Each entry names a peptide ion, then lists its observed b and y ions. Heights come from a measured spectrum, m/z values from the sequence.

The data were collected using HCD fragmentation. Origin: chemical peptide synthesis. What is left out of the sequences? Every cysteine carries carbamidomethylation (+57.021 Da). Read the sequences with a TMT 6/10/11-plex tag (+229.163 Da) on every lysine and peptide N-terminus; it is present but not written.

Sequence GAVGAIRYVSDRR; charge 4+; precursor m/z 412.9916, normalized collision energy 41
166.114=40 [y2²⁺]
175.119=90 [y1]
223.627=3 [y3²⁺]
287.192=2 [b1]
316.677=3 [y5²⁺]
331.220=16 [y2]
358.229=100 [b2]
398.209=9 [y6²⁺]
427.774=13 [b7²⁺]
431.246=3 [y11³⁺]
446.247=2 [y3]
457.297=19 [b3]
476.260=4 [y7²⁺]
509.306=3 [b8²⁺]
514.319=38 [b4]
533.279=5 [y4]
568.320=3 [y9²⁺]
585.356=22 [b5]
596.831=11 [y10²⁺]
632.347=3 [y5]
659.869=8 [b11²⁺]
698.440=2 [b6]

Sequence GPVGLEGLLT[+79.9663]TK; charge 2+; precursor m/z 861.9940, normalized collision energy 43
287.192=80 [b1]
376.276=100 [y1]
384.244=18 [b2]
477.323=59 [y2]
483.313=48 [b3]
540.334=85 [b4]
653.418=39 [b5]
782.461=49 [b6]
839.482=61 [b7]
952.567=34 [b8]
1065.651=12 [b9]

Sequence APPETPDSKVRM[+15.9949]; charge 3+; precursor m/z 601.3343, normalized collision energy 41
166.053=4 [y1]
301.207=100 [b1]
398.260=20 [b2]
433.260=9 [y5²⁺]
539.300=4 [y7²⁺]
589.824=3 [y8²⁺]
624.355=50 [b4]
691.390=9 [b9²⁺]
702.871=6 [y10²⁺]
725.403=16 [b5]
740.924=8 [b10²⁺]
751.398=12 [y11²⁺]
865.513=3 [y5]
937.483=14 [b7]
980.540=1 [y6]
1024.515=2 [b8]
1077.592=3 [y7]
1404.735=2 [y10]

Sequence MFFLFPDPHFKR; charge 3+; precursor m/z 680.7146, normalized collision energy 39
175.119=3 [y1]
361.211=6 [b1]
408.756=2 [y4²⁺]
457.282=100 [y5²⁺]
508.279=7 [b2]
563.322=1 [y7²⁺]
655.348=10 [b3]
768.432=10 [b4]
913.557=3 [y5]
915.500=5 [b5]
1127.580=6 [b7]

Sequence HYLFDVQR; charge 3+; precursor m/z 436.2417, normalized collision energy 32
175.119=21 [y1]
184.118=7 [b1²⁺]
265.650=14 [b2²⁺]
303.178=9 [y2]
322.192=5 [b3²⁺]
367.229=100 [b1]
402.246=42 [y3]
453.240=5 [b5²⁺]
517.273=48 [y4]
530.292=73 [b2]
643.377=16 [b3]
664.341=75 [y5]
777.425=13 [y6]
905.472=4 [b5]
940.489=2 [y7]

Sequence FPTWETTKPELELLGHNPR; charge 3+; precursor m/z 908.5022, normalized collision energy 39
175.119=22 [y1]
272.172=33 [y2]
377.239=100 [b1]
386.215=9 [y3]
523.274=10 [y4]
580.295=16 [y5]
725.411=25 [b8²⁺]
761.418=9 [b4]
806.463=20 [y7]
816.475=15 [y12²⁺]
838.458=15 [b10²⁺]
890.461=16 [b5]
917.523=17 [y14²⁺]
935.506=10 [y8]
959.522=22 [b12²⁺]
1016.064=8 [b13²⁺]
1048.590=17 [y9]
1075.084=7 [y16²⁺]
1101.117=7 [b15²⁺]
1174.134=37 [y18²⁺]
1274.685=81 [y11]